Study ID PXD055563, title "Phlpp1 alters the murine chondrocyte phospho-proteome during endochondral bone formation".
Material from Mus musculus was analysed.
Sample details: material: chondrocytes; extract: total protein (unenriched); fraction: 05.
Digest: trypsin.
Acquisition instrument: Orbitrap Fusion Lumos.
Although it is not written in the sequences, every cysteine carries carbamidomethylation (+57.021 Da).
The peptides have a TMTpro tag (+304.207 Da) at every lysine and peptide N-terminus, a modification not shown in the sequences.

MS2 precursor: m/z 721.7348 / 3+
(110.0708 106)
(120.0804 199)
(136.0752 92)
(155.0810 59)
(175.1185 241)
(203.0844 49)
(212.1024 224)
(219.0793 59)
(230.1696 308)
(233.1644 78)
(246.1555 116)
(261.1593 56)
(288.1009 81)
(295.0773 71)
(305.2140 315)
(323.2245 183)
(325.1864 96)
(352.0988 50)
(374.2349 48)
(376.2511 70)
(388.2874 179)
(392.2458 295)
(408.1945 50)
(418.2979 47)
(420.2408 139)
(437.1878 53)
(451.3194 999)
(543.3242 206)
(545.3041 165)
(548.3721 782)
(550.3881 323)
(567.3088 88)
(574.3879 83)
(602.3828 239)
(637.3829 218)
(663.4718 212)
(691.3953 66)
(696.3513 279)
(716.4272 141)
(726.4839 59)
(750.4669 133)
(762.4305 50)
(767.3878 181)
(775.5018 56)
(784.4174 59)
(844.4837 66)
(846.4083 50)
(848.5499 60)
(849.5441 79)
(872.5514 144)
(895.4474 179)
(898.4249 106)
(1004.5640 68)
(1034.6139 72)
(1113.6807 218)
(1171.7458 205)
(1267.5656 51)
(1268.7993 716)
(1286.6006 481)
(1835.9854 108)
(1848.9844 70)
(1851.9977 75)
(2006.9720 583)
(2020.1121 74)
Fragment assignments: 305.2140: cleaved tag; 325.1864: PLN internal; 392.2458: b1; 451.3194: y1; 548.3721: y2; 574.3879: a3; 602.3828: b3; 716.4272: b4; 775.5018: y4; 844.4837: b5; 872.5514: y5
Candidates, best first:
1) SPLNQGDSSTPNLPK [99%]
Mods: only the fixed ones
Explained intensity: 29%
Stretches of unproven order: P2-L3, G6-T10, N12-L13